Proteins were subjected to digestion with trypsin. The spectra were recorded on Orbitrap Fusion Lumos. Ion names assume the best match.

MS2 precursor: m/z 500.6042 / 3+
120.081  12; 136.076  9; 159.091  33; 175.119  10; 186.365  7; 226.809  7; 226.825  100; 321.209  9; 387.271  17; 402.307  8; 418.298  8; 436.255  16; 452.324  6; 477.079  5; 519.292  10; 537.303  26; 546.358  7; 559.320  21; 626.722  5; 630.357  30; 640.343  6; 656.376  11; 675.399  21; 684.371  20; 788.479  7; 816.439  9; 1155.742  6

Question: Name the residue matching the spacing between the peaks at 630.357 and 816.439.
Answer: Taking the difference yields 186.082, in agreement with tryptophan (W), residue mass 186.079.

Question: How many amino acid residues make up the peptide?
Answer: The peptide is 10 residues long.

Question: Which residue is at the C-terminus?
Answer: Arginine [R].

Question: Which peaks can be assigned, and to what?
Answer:
y1	175.119
y3	387.271
y5	559.320
y6	630.357
y7	816.439
b1	436.255
b2	537.303
b3	684.371
b2-H2O	519.292
a3	656.376
Imm-F	120.081
Imm-W	159.091

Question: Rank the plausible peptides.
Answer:
1) (+304.21)-MTFWAGDLVR - 99%

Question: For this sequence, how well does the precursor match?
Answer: The expected m/z is 500.6048, making the error -1.3 ppm.